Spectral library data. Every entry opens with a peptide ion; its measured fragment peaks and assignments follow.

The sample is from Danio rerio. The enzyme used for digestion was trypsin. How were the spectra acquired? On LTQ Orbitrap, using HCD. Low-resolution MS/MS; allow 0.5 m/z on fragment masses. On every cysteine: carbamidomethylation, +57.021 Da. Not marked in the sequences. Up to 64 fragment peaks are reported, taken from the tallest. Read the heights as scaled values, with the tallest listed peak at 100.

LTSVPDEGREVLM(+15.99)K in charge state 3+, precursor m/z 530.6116
129.16 <6.4%> y1-H2O
142.16 <14.4%>
152.09 <7.2%>
159.18 <16.7%>
169.08 <6.1%>
187.22 <36.9%> a2
213.12 <3.4%>
215.16 <20.1%> b2
266.15 <7.3%>
270.26 <5.6%>
284.20 <13.2%> b3-H2O
294.22 <7.7%> y2
302.29 <1.9%>
342.15 <2.3%>
355.28 <2.2%>
373.31 <2.6%> a4
383.28 <3.6%> b4-H2O
397.32 <5.5%> y10+++
407.30 <2.6%> y3
424.81 <2.4%> y7++
448.88 <2.9%>
457.41 <6.1%>
480.83 <4.5%>
489.40 <14.7%> y8++
522.28 <8.1%>
563.47 <54.0%>
595.28 <100.0%> y10++
595.90 <66.3%>
613.00 <4.3%>
644.95 <11.8%> y11++
656.28 <11.6%>
656.88 <7.8%>
688.47 <57.3%> y12++
689.36 <5.5%>
706.99 <10.7%>
721.01 <5.5%>
739.16 <36.6%> y13++
744.05 <9.4%>
783.39 <3.1%>
784.45 <2.5%>
831.36 <1.5%>
848.51 <3.0%> y7
849.50 <1.3%> y7 isotope
868.38 <1.3%>
896.44 <5.3%>
897.39 <2.4%>
913.48 <1.6%>
969.36 <1.4%>
977.47 <3.2%> y8
978.43 <1.6%> y8 isotope
979.43 <1.3%>
997.54 <1.5%>
1043.46 <3.8%>
1044.48 <2.0%>
1061.41 <2.0%>
1082.49 <2.3%>
1092.51 <3.8%> y9
1093.57 <2.0%> y9 isotope
1125.59 <7.2%>
1126.59 <3.7%>
1171.50 <1.7%>
1189.57 <23.1%> y10
1190.54 <13.4%> y10 isotope
1191.48 <3.3%>
Confidence in the match: 0.99

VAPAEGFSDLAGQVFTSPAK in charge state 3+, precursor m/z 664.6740
129.19 <21.4%>
143.20 <22.3%> a2
147.19 <16.8%> y1
169.13 <24.0%>
171.13 <19.9%> b2
186.12 <30.2%>
201.19 <19.6%>
229.13 <9.1%>
257.16 <12.6%>
285.21 <8.3%>
297.27 <8.1%> y3-H2O
298.21 <12.3%> y3-NH3
315.21 <52.5%> y3
316.20 <22.9%>
325.65 <7.4%> y6++
355.24 <8.3%>
356.19 <8.9%>
371.29 <7.9%>
402.26 <31.3%> y4
409.32 <14.6%>
430.37 <19.1%>
444.33 <12.4%>
468.31 <11.3%> b5
475.33 <12.7%>
502.24 <8.7%>
503.38 <36.7%> y5 or y10++
504.22 <19.9%>
525.13 <7.6%> b6
544.86 <8.6%>
590.17 <7.8%>
606.38 <9.7%>
650.35 <100.0%> y6
651.35 <44.7%> y6 isotope
652.37 <11.9%>
672.23 <9.2%> b7 or b14++
704.22 <43.2%>
705.23 <36.4%>
749.38 <49.2%> y7
750.40 <29.9%> y7 isotope
751.29 <11.8%>
775.36 <12.1%>
817.43 <23.9%>
860.40 <21.4%> y8-NH3
874.41 <22.4%> b9
878.48 <14.5%>
888.26 <14.3%> b18++
889.41 <16.4%>
911.72 <15.5%> y18++
934.44 <55.8%> y9
935.52 <58.7%>
936.69 <14.6%>
987.50 <15.2%> b10
988.48 <18.2%> y10-NH3
1005.46 <32.1%> y10
1006.49 <33.8%>
1007.53 <9.8%>
1058.52 <7.2%> b11
1073.46 <6.9%>
1074.52 <8.5%>
1115.54 <5.0%> b12
1173.74 <5.1%>
1234.59 <7.0%>
1244.53 <6.2%>
1245.54 <5.5%>
Confidence in the match: 0.99

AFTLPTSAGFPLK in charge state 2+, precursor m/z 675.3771
136.21 <3.1%>
147.09 <2.9%> y1
183.09 <3.2%>
187.23 <4.3%>
191.12 <12.0%> a2
199.17 <3.3%>
219.06 <18.7%> b2
219.98 <2.2%>
231.21 <2.7%>
267.97 <1.9%>
275.19 <2.2%>
276.19 <3.3%>
302.11 <34.6%> b3-H2O
303.20 <3.6%>
320.18 <23.7%> b3
321.18 <3.0%>
357.20 <18.6%> y3
387.27 <8.4%>
415.25 <9.9%> b4-H2O
416.25 <2.1%>
433.32 <2.0%> b4
459.33 <18.6%> y9++
461.90 <2.1%>
462.62 <2.4%>
504.31 <2.6%> y4
515.63 <3.5%>
533.24 <3.5%>
543.17 <2.6%>
557.31 <2.3%> y11-H2O++
561.33 <9.3%> y5
630.97 <2.1%>
632.30 <2.3%> y6
648.56 <1.7%>
657.24 <2.7%>
666.26 <2.2%>
719.41 <3.3%> y7
720.47 <1.7%> y7 isotope
743.51 <2.1%>
749.19 <2.3%>
752.36 <1.3%>
771.39 <1.6%> b8-H2O
820.43 <7.1%> y8
821.61 <2.3%> y8 isotope
830.46 <1.8%>
889.50 <1.0%>
891.87 <1.1%>
899.53 <5.1%> y9-H2O
900.59 <1.3%> y9-H2O isotope
907.62 <1.1%>
916.65 <2.8%>
917.42 <100.0%> y9
918.46 <38.3%> y9 isotope
919.38 <2.0%>
1030.61 <9.4%> y10
1031.51 <4.2%> y10 isotope
1097.61 <1.9%>
1131.64 <9.2%> y11
1132.63 <6.4%> y11 isotope
1137.74 <1.2%>
Confidence in the match: 0.99

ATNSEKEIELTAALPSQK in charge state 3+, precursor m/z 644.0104
129.15 <6.8%>
145.11 <19.2%> a2
147.14 <3.2%> y1
173.07 <20.3%> b2
187.16 <3.8%>
197.14 <7.9%>
215.20 <5.9%>
243.20 <5.1%>
244.19 <6.7%>
258.16 <7.5%> y2-NH3
275.13 <4.7%> y2
295.27 <7.6%>
308.22 <3.4%>
313.18 <7.5%>
326.23 <4.4%>
331.24 <4.2%>
362.26 <6.3%> y3
372.17 <5.3%>
423.45 <7.8%>
441.27 <11.2%> y4-H2O
442.29 <7.6%>
459.27 <100.0%> y4
460.25 <32.8%> y4 isotope
493.07 <6.0%>
500.28 <5.4%>
501.56 <7.4%>
502.25 <7.1%>
558.50 <4.8%> b10++
572.35 <25.4%> y5
573.30 <12.9%> y5 isotope
600.00 <32.0%> b11-H2O++
609.12 <16.1%> b11++
635.56 <14.1%> b12-H2O++
638.52 <17.4%>
714.40 <45.3%> y7
715.36 <26.3%> y7 isotope
716.33 <5.9%>
742.43 <4.9%>
760.34 <13.7%> b7
761.28 <11.1%>
815.39 <36.1%> y8
816.44 <25.3%>
830.34 <6.9%>
873.43 <17.7%> b8
874.45 <12.6%> b8 isotope
879.79 <8.2%> y16++
928.58 <8.1%> y9
929.51 <8.0%>
930.43 <2.9%>
984.50 <4.8%> b9-H2O
985.52 <4.1%>
986.51 <3.5%>
1002.45 <44.8%> b9
1003.44 <38.7%>
1004.43 <9.9%>
1027.49 <3.4%>
1057.60 <3.6%> y10
1058.53 <4.1%>
1115.52 <9.2%> b10
1116.55 <10.8%>
1117.56 <3.4%>
1157.70 <2.9%>
1198.62 <2.3%> b11-H2O
1200.51 <3.0%>
Confidence in the match: 0.99

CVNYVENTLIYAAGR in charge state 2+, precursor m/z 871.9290
130.13 <19.6%>
136.06 <15.6%> immonium Y
147.10 <19.7%>
183.27 <16.9%>
199.11 <14.5%>
213.18 <29.8%>
232.15 <62.7%> y2 or a2
246.15 <18.3%>
260.10 <58.5%> b2
261.17 <19.2%>
297.28 <25.6%>
303.17 <22.6%> y3
312.19 <16.7%>
313.26 <21.0%>
327.16 <15.5%>
374.18 <84.0%> y4 or b3
389.04 <18.2%>
405.06 <13.4%>
411.98 <14.6%>
474.27 <14.6%>
496.39 <13.7%>
530.25 <90.2%>
536.39 <20.0%>
537.33 <65.8%> y5
554.84 <24.5%>
563.90 <25.3%>
569.31 <21.2%>
619.26 <24.6%> b5-NH3
625.83 <26.4%>
628.59 <21.6%>
650.28 <34.3%> y6
684.10 <22.4%>
688.49 <20.3%>
700.15 <20.1%>
702.45 <18.3%>
716.24 <21.4%>
740.04 <17.6%>
743.49 <21.8%>
744.50 <18.6%>
814.56 <23.6%>
863.08 <36.0%> prec-H2O++
874.46 <13.4%>
898.13 <13.0%>
905.45 <13.0%>
937.52 <15.3%>
978.54 <68.3%> y9
983.98 <21.2%>
1000.56 <25.2%>
1012.50 <13.3%>
1034.60 <13.2%>
1072.72 <25.2%>
1073.79 <18.0%>
1107.61 <100.0%> y10
1108.61 <50.9%> y10 isotope
1161.42 <15.1%>
1197.50 <15.4%>
1206.74 <54.8%> y11
1207.58 <31.5%> y11 isotope
1299.07 <14.8%>
1369.70 <27.5%> y12
1370.66 <15.2%> y12 isotope
1392.88 <15.5%>
1483.65 <56.5%> y13
1484.65 <33.9%> y13 isotope
Confidence in the match: 0.99

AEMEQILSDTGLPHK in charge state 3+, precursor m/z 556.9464
129.16 <15.0%> y1-H2O
147.17 <17.1%> y1
155.01 <25.5%>
173.07 <78.5%> a2
187.18 <12.4%>
199.22 <13.7%>
201.09 <74.3%> b2
216.21 <15.0%>
235.17 <29.7%>
258.08 <14.9%>
261.04 <26.7%>
284.21 <15.0%> y2
301.23 <23.4%>
363.22 <14.0%> y3-H2O
371.14 <16.6%>
381.23 <92.9%> y3
387.38 <15.0%>
389.17 <50.1%>
425.07 <10.7%>
443.08 <11.4%>
456.25 <10.4%>
466.36 <8.9%>
475.07 <11.5%>
484.43 <14.6%> y9++
502.31 <23.8%>
538.84 <17.8%>
551.35 <30.3%> y5
596.34 <32.0%>
652.38 <39.8%> y6
653.41 <11.7%> y6 isotope
658.29 <10.7%>
660.38 <20.4%> y12-H2O++
669.65 <15.4%> y12++
674.42 <11.8%>
702.27 <17.4%> b6
717.47 <7.7%>
729.47 <18.0%>
735.23 <13.6%> y13++
767.36 <33.9%> y7
768.33 <14.6%> y7 isotope
800.42 <13.9%>
821.32 <10.4%>
854.39 <100.0%> y8
855.38 <41.8%> y8 isotope
886.37 <9.2%>
899.64 <11.7%>
920.31 <7.7%>
949.56 <11.8%>
950.53 <6.4%>
967.46 <66.3%> y9
968.56 <32.3%> y9 isotope
969.62 <7.0%>
1000.53 <7.7%> b9-NH3
1012.45 <4.1%>
1063.57 <3.2%> y10-NH3
1080.61 <22.4%> y10
1081.54 <17.4%> y10 isotope
1088.48 <4.7%>
1172.52 <2.5%>
1173.52 <2.5%>
1191.01 <2.3%>
1191.64 <4.4%> y11-NH3
1208.82 <4.4%> y11
1337.84 <2.9%> y12
Confidence in the match: 0.99